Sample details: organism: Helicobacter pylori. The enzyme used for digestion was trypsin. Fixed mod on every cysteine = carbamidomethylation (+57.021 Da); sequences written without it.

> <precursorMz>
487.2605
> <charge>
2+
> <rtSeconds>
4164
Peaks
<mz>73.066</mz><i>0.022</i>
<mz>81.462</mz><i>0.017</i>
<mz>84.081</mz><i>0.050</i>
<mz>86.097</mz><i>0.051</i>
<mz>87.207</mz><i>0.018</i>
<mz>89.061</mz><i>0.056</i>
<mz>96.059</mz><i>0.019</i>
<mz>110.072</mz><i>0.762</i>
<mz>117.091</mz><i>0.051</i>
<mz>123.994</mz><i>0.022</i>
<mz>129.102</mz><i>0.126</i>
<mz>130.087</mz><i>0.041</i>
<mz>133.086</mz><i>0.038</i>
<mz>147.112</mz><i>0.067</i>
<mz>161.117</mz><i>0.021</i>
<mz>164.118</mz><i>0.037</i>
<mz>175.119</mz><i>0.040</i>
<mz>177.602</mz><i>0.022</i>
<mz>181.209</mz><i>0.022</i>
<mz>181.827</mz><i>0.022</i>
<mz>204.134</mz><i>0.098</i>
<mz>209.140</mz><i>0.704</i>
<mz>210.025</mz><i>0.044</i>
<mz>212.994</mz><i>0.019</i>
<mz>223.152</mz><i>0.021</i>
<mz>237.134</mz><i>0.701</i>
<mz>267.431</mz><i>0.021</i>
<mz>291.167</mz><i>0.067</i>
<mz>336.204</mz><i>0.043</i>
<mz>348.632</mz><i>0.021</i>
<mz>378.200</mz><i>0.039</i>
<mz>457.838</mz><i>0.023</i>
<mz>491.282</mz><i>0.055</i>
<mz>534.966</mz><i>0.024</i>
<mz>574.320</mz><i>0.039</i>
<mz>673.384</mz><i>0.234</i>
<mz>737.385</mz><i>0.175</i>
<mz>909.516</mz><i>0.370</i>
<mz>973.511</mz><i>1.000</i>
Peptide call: HVVM(ox)ISSGK
Estimated confidence: high, 99%
Modified residues: oxidation on M4 | Molecular formula: C41H72N12O13S | Calculated mass: 972.5063 Da | Precursor mass error: +0.2 ppm | Backbone bonds with an ion: 7 of 8 | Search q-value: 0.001 | From protein: Iron-sulfur cluster carrier protein (mrp, O24999) | Protein positions: 98-106 | Species: Helicobacter pylori
Peaks accounted for: {"K-NH3 immonium": 84.081, "L/I immonium": 86.097, "H immonium": 110.072, "y1-H2O": 129.102, "y1-NH3": 130.087, "y1": 147.112, "y2": 204.134, "a2": 209.140, "b2": 237.134, "y3": 291.167, "b3": 336.204, "y4": 378.200, "y5": 491.282, "y6-CH4SO": 574.320, "y7-CH4SO": 673.384, "y7": 737.385, "precursor": 973.511}